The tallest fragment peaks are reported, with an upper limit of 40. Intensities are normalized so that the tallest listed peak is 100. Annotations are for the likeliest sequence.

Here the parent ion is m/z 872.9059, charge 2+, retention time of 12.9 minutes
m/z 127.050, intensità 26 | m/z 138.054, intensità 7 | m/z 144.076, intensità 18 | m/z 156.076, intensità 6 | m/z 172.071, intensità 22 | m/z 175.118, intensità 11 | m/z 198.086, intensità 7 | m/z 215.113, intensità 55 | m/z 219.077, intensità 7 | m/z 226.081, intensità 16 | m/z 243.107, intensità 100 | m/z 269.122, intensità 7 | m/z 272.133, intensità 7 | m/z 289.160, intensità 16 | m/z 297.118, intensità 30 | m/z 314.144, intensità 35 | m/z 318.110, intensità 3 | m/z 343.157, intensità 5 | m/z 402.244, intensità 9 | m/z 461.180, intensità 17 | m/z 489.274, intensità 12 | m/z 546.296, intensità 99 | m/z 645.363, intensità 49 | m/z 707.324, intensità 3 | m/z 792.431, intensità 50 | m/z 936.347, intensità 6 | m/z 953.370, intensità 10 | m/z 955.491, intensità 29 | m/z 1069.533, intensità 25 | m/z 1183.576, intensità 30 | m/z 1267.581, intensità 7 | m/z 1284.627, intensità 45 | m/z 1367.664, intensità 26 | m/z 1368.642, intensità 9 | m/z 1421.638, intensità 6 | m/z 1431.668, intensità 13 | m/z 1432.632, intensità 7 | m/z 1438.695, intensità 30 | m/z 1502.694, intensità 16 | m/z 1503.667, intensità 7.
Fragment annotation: 144.076: a1; 172.071: b1; 175.118: y1; 215.113: a2; 219.077: int AM[+15.9949]; 226.081: b2-NH3; 243.107: b2; 272.133: y2-NH3; 289.160: y2; 297.118: b3-NH3; 314.144: b3; 402.244: y3; 461.180: b4; 489.274: y4; 546.296: y5; 645.363: y6; 707.324: y12-H2O++; 792.431: y7; 936.347: b8-NH3; 953.370: b8; 955.491: y8; 1069.533: y9; 1183.576: y10; 1284.627: y11; 1367.664: y12-CH4SO; 1431.668: y12; 1438.695: y13-CH4SO; 1502.694: y13
Peptide call: [+57.0215]-NAAM[+15.9949]TNNYFVGSINR (probable)
Mods: carbamidomethylation on the N-terminus and oxidation on M4; Precursor mass error: -1.5 ppm; Backbone bonds with an ion: 14 of 14; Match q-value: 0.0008; Taxon: Dictyostelium discoideum

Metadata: Species in the dataset: Dictyostelium discoideum and Salmonella enterica subsp. enterica serovar Typhimurium str. 14028S. Sample conditions: fraction: gel slice 6. For digestion, trypsin was used. How were the spectra acquired? On Q Exactive, using HCD.